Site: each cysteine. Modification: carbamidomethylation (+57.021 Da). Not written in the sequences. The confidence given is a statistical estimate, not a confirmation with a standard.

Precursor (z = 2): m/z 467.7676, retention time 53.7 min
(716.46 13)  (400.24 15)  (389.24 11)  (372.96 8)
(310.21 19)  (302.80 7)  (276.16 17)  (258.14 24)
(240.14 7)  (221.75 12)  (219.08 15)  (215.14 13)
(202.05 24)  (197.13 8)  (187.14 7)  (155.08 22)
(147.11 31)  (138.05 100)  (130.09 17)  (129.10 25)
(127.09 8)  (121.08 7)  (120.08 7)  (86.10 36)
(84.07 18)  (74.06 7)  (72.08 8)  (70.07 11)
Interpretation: AM[Oxidation]LTLIEK (confidence 99%)
Intensity explained: 44%
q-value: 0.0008
Protein match: Adenylosuccinate lyase (purB, A0A0H2ZQC4)
Position in protein: 357-364
Stretches of unproven order: A1-M2, L3-L5
Interpreted peaks:
mz,ion
74.06,imm. T
86.10,imm. L/I
129.10,y1-18
130.09,y1-17
147.11,y1
155.08,b2-64
219.08,b2
258.14,y2-18
276.16,y2
389.24,y3
716.46,y6

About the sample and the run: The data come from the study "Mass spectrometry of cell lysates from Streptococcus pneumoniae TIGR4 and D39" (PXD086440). The study covers Streptococcus pneumoniae TIGR4 and Streptococcus pneumoniae D39. The protein sample was treated with trypsin for digestion. Spectrometer: Q Exactive HF.